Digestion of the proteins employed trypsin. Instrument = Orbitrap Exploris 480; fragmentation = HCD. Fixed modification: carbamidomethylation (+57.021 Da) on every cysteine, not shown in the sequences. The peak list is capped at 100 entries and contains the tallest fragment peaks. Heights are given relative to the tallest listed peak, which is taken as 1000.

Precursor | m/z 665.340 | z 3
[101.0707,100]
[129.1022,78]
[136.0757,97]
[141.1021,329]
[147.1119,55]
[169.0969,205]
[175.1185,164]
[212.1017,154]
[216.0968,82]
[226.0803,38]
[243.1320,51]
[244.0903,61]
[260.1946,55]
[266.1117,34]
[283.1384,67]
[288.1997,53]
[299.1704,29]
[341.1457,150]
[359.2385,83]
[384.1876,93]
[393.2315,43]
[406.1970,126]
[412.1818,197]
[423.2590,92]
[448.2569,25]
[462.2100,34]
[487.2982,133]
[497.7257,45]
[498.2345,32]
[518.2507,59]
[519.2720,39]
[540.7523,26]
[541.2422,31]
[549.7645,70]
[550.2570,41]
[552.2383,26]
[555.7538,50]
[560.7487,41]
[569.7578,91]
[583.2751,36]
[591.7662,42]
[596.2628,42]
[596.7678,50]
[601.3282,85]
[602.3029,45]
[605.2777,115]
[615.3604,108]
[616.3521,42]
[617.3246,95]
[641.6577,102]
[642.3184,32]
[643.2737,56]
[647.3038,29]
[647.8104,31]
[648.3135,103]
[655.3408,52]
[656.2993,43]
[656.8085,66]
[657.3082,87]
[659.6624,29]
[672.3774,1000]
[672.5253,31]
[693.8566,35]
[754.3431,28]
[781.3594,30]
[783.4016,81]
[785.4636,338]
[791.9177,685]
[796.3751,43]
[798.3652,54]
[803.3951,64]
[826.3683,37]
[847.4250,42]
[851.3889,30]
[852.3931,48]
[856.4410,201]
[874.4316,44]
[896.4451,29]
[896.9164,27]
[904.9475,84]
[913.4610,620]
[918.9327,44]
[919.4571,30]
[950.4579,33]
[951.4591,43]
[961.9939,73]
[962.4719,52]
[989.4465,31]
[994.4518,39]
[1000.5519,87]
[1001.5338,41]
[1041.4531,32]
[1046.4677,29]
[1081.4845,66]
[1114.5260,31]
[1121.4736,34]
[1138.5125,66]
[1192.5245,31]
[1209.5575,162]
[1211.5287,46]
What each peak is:
175.1185 y1 +R
288.1997 y2 +I
359.2385 y3 +A
487.2982 y4 +Q
615.3604 y5 +Q
672.3774 y6 +G
785.4636 y7 +I
393.2315 y7^2
1000.5519 y9 +SQ
693.8566 y12^2 +RDD
791.9177 y14^2 +PV
856.4410 y15^2 +E
913.4610 y16^2 +N
961.9939 y17^2 +P
641.6577 y17^3
169.0969 b2 +AP
283.1384 b3 +N
412.1818 b4 +E
994.4518 b9
497.7257 b9^2
1081.4845 b10 +S
541.2422 b10^2
1209.5575 b11 +Q
605.2777 b11^2
655.3408 y6-NH3
783.4016 y14-NH3^2
847.4250 y15-H2O^2
904.9475 y16-NH3^2
266.1117 b3-NH3
1192.5245 b11-NH3
596.2628 b11-H2O^2
596.7678 b11-NH3^2
141.1021 a2
384.1876 a4
659.6624 prec-NH3^3
212.1017 int. PN
216.0968 int. SQ
226.0803 int. NE-H2O
244.0903 int. NE
299.1704 int. QIG
341.1457 int. PNE
101.0707 immonium Q
Sequence: APNEPVRDDSQIGQQAIR
Estimated probability: 99%
Elemental formula: C82H136N28O30
Monoisotopic mass: 1992.9977 Da
Bond coverage: 14 of 17
Measured neutral mass: 1992.998 Da